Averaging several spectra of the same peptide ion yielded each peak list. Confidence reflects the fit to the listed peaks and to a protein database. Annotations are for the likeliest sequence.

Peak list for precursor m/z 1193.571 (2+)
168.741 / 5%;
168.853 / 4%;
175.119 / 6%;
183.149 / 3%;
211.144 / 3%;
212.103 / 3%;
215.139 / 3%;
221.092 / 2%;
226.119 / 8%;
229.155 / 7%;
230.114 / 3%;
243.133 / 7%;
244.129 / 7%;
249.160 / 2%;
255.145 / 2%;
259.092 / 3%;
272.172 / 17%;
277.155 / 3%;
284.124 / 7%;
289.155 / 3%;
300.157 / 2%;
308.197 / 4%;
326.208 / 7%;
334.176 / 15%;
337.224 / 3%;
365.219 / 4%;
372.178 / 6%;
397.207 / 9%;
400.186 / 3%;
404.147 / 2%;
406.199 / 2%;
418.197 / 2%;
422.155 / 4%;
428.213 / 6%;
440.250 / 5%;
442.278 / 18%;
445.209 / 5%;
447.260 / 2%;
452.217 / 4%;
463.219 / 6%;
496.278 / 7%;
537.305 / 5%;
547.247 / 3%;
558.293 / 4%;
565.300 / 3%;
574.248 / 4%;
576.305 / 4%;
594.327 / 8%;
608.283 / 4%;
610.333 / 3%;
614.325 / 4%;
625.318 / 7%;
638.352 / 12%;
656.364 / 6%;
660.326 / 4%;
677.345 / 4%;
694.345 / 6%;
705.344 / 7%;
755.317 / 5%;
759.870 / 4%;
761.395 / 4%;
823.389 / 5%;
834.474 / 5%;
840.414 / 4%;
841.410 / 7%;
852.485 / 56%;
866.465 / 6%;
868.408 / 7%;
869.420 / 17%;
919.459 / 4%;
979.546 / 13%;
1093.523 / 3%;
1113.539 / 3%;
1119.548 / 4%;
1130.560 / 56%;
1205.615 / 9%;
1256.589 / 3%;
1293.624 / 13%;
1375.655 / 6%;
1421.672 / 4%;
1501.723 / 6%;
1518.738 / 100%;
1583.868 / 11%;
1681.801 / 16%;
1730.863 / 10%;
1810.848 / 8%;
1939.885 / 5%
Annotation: 175.119: y1 +R, 272.172: y2 +P, 442.278: y4 +AV, 614.325: y6 +GD, 761.395: y7 +F, 919.459: y9 +GT, 1130.560: y11 +PN, 1293.624: y12 +Y, 1421.672: y13 +Q, 1518.738: y14 +P, 759.870: y14^2, 1681.801: y15 +Y, 841.410: y15^2, 1810.848: y16 +E, 1939.885: y17 +E, 334.176: b3 +LGY, 447.260: b4 +L, 576.305: b5 +E, 705.344: b6 +E, 868.408: b7 +Y, 1093.523: b9 +PQ, 1256.589: b10 +Y, 255.145: y2-NH3, 1113.539: y11-NH3, 1501.723: y14-NH3, 558.293: b5-H2O, 677.345: a6, 840.414: a7, 212.103: int PN, 215.139: int LE-CO, 221.092: int GY, 226.119: int PQ, 243.133: int LE, 249.160: int YL-CO, 259.092: int EE, 277.155: int YL, 372.178: int LEE, 404.147: int EEY-H2O, 406.199: int YLE, 422.155: int EEY, 463.219: int GYLE
Shortlist:
- LGYLEEYPQYPNGTFGDAVPR, 0.99
Cleavages seen: 14 of 20 | Species: Escherichia coli | Order not shown by the fragments: L1-Y3, P11-N12, G13-T14, G16-D17, A18-V19

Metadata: Biological source: Escherichia coli. Fragmentation was done with HCD.